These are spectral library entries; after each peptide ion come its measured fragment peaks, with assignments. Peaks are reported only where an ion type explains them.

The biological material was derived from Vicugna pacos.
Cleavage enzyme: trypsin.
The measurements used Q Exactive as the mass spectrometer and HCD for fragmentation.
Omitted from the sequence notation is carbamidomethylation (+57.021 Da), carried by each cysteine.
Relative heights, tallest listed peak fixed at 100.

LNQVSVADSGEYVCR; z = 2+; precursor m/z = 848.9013
(133.043 | 3) "immonium C(cam)", (136.075 | 24) "immonium Y", (157.108 | 4) "y1-H2O", (158.092 | 17) "y1-NH3",
(159.111 | 6) "int(VS-CO)", (175.118 | 50) "y1", (187.107 | 4) "int(VS)", (200.139 | 32) "a2",
(210.124 | 5) "b2-H2O", (211.107 | 10) "b2-NH3", (228.134 | 61) "b2", (243.108 | 39) "int(NQ)",
(318.122 | 23) "y2-NH3", (335.148 | 9) "y2", (338.182 | 4) "b3-H2O", (339.165 | 17) "b3-NH3",
(342.175 | 8) "int(NQV)", (356.191 | 62) "b3", (434.211 | 7) "y3", (597.277 | 33) "y4",
(783.337 | 10) "y6", (870.375 | 100) "y7", (985.398 | 26) "y8", (1056.441 | 62) "y9",
(1155.501 | 25) "y10", (1224.529 | 8) "y11-H2O", (1242.538 | 86) "y11", (1245.554 | 5) "b12-H2O",
(1341.603 | 20) "y12"
Reliability: 99%

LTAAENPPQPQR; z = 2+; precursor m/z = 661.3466
(101.071 | 7) "immonium Q", (102.055 | 6) "immonium E", (112.087 | 2) "immonium R-NH3", (115.086 | 13) "int(AA-CO)",
(143.081 | 15) "int(AA)", (145.097 | 6) "int(TA-CO)", (155.081 | 5) "int(TA-H2O)", (158.092 | 3) "y1-NH3",
(173.092 | 17) "int(TA)", (175.118 | 24) "y1", (183.076 | 2) "int(AE-H2O)", (184.108 | 2) "int(NP-CO)",
(187.144 | 18) "a2", (195.113 | 2) "int(PP)", (197.128 | 57) "b2-H2O", (201.087 | 12) "int(AE)",
(212.102 | 2) "int(NP)", (215.138 | 13) "b2", (226.083 | 6) "int(EN-H2O)", (226.118 | 17) "int(PQ)",
(244.092 | 8) "int(EN)", (244.129 | 13) "int(TAA)", (268.165 | 42) "b3-H2O", (272.123 | 6) "int(AAE)",
(286.149 | 2) "y2-NH3", (286.176 | 6) "b3", (303.176 | 2) "y2", (315.130 | 6) "int(AEN)",
(323.170 | 19) "int(PPQ)", (329.218 | 3) "a4", (339.202 | 2) "b4-H2O", (357.214 | 4) "b4",
(361.700 | 20) "y6²⁺", (373.170 | 6) "int(TAAE)", (382.217 | 2) "y3-H2O", (383.202 | 19) "y3-NH3",
(386.167 | 2) "int(AAEN)", (400.229 | 39) "y3", (437.211 | 2) "int(NPPQ)", (468.246 | 4) "b5-H2O",
(486.257 | 2) "b5", (511.261 | 3) "y4-NH3", (528.288 | 4) "y4", (548.283 | 4) "int(PPQPQ)",
(608.315 | 2) "y5-NH3", (625.340 | 31) "y5", (705.367 | 15) "y6-NH3", (722.393 | 100) "y6",
(819.411 | 5) "y7-NH3", (836.435 | 31) "y7", (947.466 | 3) "y8-H2O", (965.477 | 14) "y8",
(1036.518 | 12) "y9", (1107.552 | 11) "y10", (1208.594 | 2) "y11"
Reliability: 99%

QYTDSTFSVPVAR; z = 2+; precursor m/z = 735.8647
(112.087 | 3) "immonium R-NH3", (120.081 | 17) "immonium F", (136.075 | 15) "immonium Y", (157.108 | 2) "y1-H2O",
(158.092 | 5) "y1-NH3", (159.112 | 2) "int(SV-CO)", (169.133 | 13) "int(VP-CO)", (171.076 | 12) "int(ST-H2O)",
(171.112 | 2) "int(VA)", (175.071 | 2) "int(DS-CO)", (175.118 | 36) "y1", (187.107 | 2) "int(SV)",
(189.087 | 6) "int(ST)", (197.128 | 11) "int(VP)", (199.071 | 6) "int(TD-H2O)", (203.066 | 9) "int(DS)",
(217.081 | 20) "int(TD)", (221.127 | 2) "int(TF-CO)", (229.130 | 7) "y2-NH3", (246.155 | 10) "y2",
(249.122 | 2) "int(TF)", (268.164 | 7) "int(PVA)", (275.101 | 20) "b2-NH3", (286.102 | 14) "int(TDS-H2O)",
(304.112 | 7) "int(TDS)", (328.197 | 2) "y3-NH3", (345.223 | 3) "y3", (376.149 | 20) "b3-NH3",
(424.267 | 2) "y4-H2O", (425.249 | 19) "y4-NH3", (442.276 | 100) "y4", (491.175 | 21) "b4-NH3",
(541.344 | 15) "y5", (578.208 | 6) "b5-NH3", (628.375 | 41) "y6", (757.438 | 2) "y7-H2O",
(775.443 | 34) "y7", (876.490 | 15) "y8", (945.505 | 2) "y9-H2O", (963.523 | 8) "y9",
(1078.553 | 3) "y10"
Reliability: 99%